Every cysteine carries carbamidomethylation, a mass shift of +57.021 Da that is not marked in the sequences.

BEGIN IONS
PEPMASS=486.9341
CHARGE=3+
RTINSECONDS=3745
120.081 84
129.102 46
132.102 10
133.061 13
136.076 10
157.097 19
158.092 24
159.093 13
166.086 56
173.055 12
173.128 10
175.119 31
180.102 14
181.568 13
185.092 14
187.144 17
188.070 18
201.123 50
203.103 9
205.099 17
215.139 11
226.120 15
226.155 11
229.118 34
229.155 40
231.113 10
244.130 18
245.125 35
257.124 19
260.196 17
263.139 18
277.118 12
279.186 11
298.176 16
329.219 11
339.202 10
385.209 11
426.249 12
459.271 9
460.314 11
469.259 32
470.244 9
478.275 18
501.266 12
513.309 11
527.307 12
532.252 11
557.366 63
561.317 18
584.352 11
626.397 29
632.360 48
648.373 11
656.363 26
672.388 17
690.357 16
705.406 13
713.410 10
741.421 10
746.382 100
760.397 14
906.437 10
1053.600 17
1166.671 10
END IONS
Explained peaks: 129.10 (y1-H2O), 187.14 (y3^2), 260.20 (y2), 279.19 (y5^2), 460.31 (y4), 557.37 (y5), 656.36 (b6), 672.39 (y6)
Leading candidate: VKDIEAMDPSILK (prob. 0.90)
Mods: none | Molecular formula: C64H111N15O21S | Precursor mass error: +0.3 ppm | Organism: Homo sapiens | Precursor neutral mass: 1457.780 Da | Peptide ends: one end was not made by the enzyme | Order taken from the database: V1-A6, L12-K13

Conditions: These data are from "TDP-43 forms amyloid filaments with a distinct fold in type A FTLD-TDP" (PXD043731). Origin (species): Homo sapiens. The proteins were cleaved with chymotrypsin. Instrument: Orbitrap Eclipse; fragmentation: HCD.